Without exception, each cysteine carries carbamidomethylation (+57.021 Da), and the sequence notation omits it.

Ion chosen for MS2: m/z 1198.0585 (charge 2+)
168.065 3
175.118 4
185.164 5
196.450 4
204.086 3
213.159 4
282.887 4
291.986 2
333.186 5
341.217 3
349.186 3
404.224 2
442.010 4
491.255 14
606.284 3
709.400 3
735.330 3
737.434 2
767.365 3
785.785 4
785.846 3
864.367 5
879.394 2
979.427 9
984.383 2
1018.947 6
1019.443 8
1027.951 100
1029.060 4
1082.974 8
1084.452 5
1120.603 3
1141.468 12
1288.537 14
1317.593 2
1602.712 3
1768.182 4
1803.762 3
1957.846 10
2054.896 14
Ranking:
  VLQPPGGGSSNLFGGYEEDSAASR (confidence 0.99)
PTMs: none
Formula: C102H155N29O38
Theoretical neutral mass: 2394.1088 Da
Bond coverage: 15 of 23
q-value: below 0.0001
Organism: Sparus aurata
Observed mass: 2394.102 Da
Fragment matches:
175.118 → y(1)
185.164 → a(2)
213.159 → b(2)
333.186 → y(3)
341.217 → b(3)
404.224 → y(4)
491.255 → y(5)
606.284 → y(6)
735.330 → y(7)
864.367 → y(8)
979.427 → y(20)++
1018.947 → y(21)-H2O++
1019.443 → y(21)-NH3++
1027.951 → y(21)++
1082.974 → y(22)-H2O++
1084.452 → y(10)
1141.468 → y(11)
1288.537 → y(12)
1602.712 → y(15)
1803.762 → y(18)
1957.846 → y(20)
2054.896 → y(21)

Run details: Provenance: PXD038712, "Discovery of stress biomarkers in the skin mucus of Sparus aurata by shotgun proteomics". Origin (species): Sparus aurata. Conditions of this sample: material: skin mucus; treatment: hypoxia. Protease used: trypsin. The mass spectrometer used for acquisition was Q Exactive.